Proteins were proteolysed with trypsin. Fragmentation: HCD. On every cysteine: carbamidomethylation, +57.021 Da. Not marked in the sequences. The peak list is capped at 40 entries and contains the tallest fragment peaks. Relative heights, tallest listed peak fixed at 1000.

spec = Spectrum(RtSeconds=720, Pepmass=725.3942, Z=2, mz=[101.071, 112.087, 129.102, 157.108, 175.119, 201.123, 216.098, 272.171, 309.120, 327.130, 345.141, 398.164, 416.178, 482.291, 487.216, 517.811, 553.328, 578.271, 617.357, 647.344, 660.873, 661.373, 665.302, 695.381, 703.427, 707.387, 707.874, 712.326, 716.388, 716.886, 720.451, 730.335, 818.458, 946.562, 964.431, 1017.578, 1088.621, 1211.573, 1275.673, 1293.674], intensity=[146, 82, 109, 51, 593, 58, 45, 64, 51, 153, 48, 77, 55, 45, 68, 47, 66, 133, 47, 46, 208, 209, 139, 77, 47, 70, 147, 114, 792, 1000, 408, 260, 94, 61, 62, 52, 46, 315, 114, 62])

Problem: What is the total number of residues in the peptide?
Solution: It has 12 residues.

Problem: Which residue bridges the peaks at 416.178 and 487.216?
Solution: A gap of 71.038 fits alanine (A), residue mass 71.037.

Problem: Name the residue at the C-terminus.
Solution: That is arginine (R).

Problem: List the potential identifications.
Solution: ESQAAKDLLYRR, probability 99%

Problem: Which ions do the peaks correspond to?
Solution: prec-NH3^2 at 716.886, prec-H2O^2 at 716.388, y1 at 175.119, y5 at 720.451, b7 at 730.335, y11^2 13C at 661.373, y11^2 at 660.873, b3-H2O at 327.130, Q immonium at 101.071, b7-H2O at 712.326, b11 at 1275.673, y6-NH3 at 818.458, R-NH3 immonium at 112.087, b4-H2O at 398.164, b5 at 487.216, y9^2 at 553.328, b4 at 416.178, y8-NH3 at 1017.578, y1-H2O at 157.108, b3 at 345.141, y8^2 at 517.811, y10^2 at 617.357, y5-NH3 at 703.427, y9-NH3 at 1088.621, y7^2 at 482.291, internal SQ at 216.098